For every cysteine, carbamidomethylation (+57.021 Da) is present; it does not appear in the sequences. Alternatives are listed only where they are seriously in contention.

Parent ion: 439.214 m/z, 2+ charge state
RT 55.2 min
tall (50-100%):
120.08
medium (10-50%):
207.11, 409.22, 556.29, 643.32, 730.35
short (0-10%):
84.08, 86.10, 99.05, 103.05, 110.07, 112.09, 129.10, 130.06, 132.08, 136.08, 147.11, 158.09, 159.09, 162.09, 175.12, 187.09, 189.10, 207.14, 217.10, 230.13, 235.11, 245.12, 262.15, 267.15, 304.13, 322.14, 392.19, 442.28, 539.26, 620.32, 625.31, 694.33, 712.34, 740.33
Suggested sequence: FSSFFSR, very strong, 99%
Mods: none
Formula: C42H56N10O11
Calculated mass: 876.4130 Da
Share of listed intensity explained: 80%
Backbone bonds with an ion: 6 of 6
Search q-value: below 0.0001
Measured neutral mass: 876.413 Da
Identified fragments: y1+ = 175.12, y2+ = 262.15, y3+ = 409.22, y4+ = 556.29, y5+ = 643.32, y6+ = 730.35, b2+ = 235.11, b3+ = 322.14, y1-NH3+ = 158.09, y2-NH3+ = 245.12, y3-NH3+ = 392.19, y4-NH3+ = 539.26, y5-H2O+ = 625.31, y6-H2O+ = 712.34, b2-H2O+ = 217.10, b3-H2O+ = 304.13, a2+ = 207.11, Imm-R-NH3 = 112.09, Imm-F = 120.08

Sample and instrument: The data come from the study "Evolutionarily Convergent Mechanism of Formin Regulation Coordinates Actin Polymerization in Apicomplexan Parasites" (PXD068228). The sample under study is from Toxoplasma gondii ME49. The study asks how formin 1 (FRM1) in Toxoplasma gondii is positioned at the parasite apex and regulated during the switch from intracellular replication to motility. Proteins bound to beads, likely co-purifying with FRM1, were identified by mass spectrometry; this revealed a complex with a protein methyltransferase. Sample details: strain: ME49; extract: in-gel tryptic digest. The peptides result from digestion with trypsin. The peptides were measured on Orbitrap Eclipse.